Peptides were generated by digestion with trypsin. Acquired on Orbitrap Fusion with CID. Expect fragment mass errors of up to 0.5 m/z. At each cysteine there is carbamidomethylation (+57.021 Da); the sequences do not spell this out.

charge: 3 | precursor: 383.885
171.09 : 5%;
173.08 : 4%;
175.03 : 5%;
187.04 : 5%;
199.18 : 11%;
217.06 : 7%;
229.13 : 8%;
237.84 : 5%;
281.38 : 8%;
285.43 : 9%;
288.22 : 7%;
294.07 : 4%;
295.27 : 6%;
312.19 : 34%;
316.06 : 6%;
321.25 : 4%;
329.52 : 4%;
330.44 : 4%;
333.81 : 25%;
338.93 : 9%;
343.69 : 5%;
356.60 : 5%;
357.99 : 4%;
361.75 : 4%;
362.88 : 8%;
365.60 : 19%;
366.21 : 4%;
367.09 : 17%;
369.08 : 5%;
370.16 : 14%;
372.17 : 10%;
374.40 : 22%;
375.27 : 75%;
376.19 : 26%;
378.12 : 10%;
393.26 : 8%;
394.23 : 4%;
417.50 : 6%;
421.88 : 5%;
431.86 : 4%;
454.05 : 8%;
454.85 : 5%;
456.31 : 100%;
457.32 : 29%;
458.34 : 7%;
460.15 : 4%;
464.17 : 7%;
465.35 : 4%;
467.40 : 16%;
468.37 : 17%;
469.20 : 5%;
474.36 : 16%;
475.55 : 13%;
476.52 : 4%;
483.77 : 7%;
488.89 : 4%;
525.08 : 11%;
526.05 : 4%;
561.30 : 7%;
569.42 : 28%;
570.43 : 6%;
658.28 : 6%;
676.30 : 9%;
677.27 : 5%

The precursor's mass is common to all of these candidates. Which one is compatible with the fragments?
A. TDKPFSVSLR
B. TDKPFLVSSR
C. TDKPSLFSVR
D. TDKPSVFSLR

Choose A, TDKPFSVSLR.

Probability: 99%
Labelled peaks: 288.22: y2 | 375.27: y3 | 474.36: y4 | 561.30: y5 | 281.38: y5^2 | 467.40: y8^2 | 312.19: y8^3 | 525.08: y9^2 | 217.06: b2 | 676.30: b6 | 338.93: b6^2 | 456.31: y4-H2O | 199.18: b2-H2O | 378.12: precursor-H2O^3 | 376.19: y3 13C | 457.32: y4-H2O 13C